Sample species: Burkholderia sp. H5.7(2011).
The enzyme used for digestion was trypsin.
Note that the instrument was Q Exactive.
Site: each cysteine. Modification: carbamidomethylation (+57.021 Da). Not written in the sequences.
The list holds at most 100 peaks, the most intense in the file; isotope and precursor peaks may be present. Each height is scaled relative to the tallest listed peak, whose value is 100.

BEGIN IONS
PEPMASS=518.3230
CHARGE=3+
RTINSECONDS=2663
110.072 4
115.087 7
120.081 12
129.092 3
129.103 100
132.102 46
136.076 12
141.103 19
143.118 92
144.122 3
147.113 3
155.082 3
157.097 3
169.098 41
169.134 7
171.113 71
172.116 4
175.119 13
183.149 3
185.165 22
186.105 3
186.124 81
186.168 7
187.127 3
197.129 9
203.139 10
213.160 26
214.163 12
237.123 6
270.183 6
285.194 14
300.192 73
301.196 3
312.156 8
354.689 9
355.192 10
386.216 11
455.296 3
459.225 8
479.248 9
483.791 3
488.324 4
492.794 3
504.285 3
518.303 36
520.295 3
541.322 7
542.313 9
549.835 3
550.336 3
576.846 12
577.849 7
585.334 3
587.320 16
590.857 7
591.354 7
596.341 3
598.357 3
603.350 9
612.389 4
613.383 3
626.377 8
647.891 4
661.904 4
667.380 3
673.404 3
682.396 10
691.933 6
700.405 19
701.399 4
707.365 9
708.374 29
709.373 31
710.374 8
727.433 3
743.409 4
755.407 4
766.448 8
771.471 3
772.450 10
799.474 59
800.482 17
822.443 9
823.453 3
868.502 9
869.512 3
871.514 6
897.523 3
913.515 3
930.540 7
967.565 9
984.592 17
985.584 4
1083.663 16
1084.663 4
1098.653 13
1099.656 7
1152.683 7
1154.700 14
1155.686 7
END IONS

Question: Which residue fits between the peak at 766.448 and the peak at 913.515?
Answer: With a residue mass of 147.068, phenylalanine (F) matches the gap of 147.067.

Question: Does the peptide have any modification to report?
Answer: No modification to report.

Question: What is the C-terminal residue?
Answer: Leucine or isoleucine, L/I.

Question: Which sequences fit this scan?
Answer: VAVGKPVDFKLVPAL
Certainty: secure, 99%
Runners-up: none in contention

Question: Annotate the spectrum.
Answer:
y1: 132.102
y2: 203.139
y3: 300.192
y10: 1098.653
y10^2+: 549.835
y13^2+: 691.933
y14^2+: 727.433
b2: 171.113
b3: 270.183
b5: 455.296
b8: 766.448
b9: 913.515
b11: 1154.700
y9-NH3: 984.592
y9-NH3^2+: 492.794
y10-NH3^2+: 541.322
a2: 143.118
internal VGK: 285.194
internal PVD: 312.156
internal PVDF: 459.225
internal FKLV: 488.324
internal DFKL: 504.285
internal PVDFK: 587.320
internal PVDFKL: 700.405
Imm-F: 120.081
a2 isotope: 144.122
b2 isotope: 172.116
y3 isotope: 301.196
y10^2+ isotope: 550.336
y10 isotope: 1099.656